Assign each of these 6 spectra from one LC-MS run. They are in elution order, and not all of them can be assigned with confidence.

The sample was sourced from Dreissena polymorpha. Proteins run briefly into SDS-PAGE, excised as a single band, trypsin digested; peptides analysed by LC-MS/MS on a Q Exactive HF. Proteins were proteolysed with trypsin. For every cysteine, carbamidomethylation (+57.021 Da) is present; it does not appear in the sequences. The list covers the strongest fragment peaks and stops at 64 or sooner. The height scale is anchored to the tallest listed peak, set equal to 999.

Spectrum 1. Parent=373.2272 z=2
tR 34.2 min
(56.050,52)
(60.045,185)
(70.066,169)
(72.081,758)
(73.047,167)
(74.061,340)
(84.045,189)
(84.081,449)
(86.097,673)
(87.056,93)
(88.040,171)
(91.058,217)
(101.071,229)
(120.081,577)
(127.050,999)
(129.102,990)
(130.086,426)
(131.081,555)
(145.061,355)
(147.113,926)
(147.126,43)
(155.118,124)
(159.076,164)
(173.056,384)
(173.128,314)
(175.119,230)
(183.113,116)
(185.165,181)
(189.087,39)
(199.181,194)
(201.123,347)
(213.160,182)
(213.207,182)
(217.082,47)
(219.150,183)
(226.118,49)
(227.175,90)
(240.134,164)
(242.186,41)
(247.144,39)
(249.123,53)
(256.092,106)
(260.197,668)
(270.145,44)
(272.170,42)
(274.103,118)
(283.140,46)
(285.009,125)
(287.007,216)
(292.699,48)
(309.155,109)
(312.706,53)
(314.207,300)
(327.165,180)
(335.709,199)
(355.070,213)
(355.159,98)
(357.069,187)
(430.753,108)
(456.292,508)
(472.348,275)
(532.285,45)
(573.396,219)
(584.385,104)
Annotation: none made
Putative peptide: no reliable match

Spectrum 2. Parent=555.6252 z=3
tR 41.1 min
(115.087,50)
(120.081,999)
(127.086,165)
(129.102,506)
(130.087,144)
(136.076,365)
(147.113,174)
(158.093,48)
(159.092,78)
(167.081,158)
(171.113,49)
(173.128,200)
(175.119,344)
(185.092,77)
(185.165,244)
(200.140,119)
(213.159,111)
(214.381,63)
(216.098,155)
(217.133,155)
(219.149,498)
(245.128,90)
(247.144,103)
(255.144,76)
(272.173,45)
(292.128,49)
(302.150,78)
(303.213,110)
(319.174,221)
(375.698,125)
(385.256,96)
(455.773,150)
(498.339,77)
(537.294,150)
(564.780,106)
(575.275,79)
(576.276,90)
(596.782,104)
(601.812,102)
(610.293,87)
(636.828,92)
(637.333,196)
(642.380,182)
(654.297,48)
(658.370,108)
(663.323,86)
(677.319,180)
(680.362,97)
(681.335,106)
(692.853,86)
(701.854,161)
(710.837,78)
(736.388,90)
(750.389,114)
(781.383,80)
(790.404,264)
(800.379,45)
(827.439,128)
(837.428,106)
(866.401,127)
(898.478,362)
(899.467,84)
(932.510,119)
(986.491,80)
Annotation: [(175.119, "y1 +R"), (272.173, "y2 +P"), (385.256, "y3 +L"), (498.339, "y4 +I"), (658.370, "y5 +C"), (750.389, "b6"), (375.698, "b6²⁺"), (158.093, "y1-NH3"), (255.144, "y2-NH3")]
Putative peptide: HRLEVDQECILPR [high]
PTMs: only the fixed ones | Monoisotopic mass: 1663.8464 Da | Mass error: +4.4 ppm | Explained intensity: 11%

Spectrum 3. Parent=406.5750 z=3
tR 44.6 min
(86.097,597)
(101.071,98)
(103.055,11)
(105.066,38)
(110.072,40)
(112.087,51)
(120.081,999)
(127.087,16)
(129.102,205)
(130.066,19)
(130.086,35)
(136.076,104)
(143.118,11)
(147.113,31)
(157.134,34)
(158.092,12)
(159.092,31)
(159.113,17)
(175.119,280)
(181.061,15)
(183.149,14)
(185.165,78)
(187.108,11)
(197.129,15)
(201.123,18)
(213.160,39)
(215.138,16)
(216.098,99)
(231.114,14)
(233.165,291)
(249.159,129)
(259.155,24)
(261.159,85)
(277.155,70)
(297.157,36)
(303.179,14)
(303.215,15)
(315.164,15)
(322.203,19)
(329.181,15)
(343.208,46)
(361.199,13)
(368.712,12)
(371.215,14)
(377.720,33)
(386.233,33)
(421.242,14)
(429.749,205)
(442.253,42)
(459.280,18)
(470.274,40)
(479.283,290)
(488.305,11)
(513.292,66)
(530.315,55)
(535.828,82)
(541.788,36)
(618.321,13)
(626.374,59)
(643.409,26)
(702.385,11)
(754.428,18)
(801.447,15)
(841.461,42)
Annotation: none made
Putative peptide: unassigned

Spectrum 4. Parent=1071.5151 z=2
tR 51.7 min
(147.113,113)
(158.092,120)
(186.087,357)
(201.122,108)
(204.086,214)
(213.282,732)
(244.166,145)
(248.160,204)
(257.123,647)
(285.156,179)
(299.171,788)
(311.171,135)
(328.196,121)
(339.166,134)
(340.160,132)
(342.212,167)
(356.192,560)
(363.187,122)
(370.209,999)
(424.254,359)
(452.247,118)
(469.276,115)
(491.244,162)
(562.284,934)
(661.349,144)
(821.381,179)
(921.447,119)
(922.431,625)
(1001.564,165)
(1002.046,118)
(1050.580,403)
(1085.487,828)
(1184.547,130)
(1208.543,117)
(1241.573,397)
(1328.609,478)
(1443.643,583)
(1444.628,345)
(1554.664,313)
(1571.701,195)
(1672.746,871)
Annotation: none made
Putative peptide: no confident match

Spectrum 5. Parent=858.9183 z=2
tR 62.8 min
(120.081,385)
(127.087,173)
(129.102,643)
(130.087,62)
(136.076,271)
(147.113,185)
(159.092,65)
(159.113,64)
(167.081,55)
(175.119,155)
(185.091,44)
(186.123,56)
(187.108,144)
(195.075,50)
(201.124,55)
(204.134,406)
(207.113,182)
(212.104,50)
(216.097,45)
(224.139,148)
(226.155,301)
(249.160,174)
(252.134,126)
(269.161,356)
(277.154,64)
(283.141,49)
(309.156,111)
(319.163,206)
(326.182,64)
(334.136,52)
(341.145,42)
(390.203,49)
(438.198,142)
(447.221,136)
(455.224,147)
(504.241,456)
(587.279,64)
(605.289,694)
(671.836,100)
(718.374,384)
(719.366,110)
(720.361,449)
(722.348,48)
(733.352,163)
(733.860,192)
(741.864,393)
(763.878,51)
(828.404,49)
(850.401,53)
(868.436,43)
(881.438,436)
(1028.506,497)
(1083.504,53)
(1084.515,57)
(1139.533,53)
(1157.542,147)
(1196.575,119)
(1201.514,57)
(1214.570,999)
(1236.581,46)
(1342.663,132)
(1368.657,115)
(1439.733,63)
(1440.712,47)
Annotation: none made
Putative peptide: no reliable match

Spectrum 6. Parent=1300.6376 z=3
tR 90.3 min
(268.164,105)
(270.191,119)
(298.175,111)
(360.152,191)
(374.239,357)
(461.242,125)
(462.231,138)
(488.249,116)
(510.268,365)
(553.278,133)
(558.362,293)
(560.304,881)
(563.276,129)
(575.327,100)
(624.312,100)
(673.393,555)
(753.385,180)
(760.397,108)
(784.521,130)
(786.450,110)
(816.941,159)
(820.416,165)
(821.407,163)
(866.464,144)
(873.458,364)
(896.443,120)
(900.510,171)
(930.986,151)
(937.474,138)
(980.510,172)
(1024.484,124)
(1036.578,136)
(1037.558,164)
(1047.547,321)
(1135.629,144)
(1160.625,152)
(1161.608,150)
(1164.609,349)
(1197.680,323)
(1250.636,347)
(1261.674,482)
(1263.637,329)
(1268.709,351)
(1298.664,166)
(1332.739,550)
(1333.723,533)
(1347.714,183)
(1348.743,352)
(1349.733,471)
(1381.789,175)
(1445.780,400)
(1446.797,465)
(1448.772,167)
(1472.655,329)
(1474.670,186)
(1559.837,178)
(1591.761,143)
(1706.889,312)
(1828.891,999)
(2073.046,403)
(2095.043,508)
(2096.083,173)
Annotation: none made
Putative peptide: no reliable match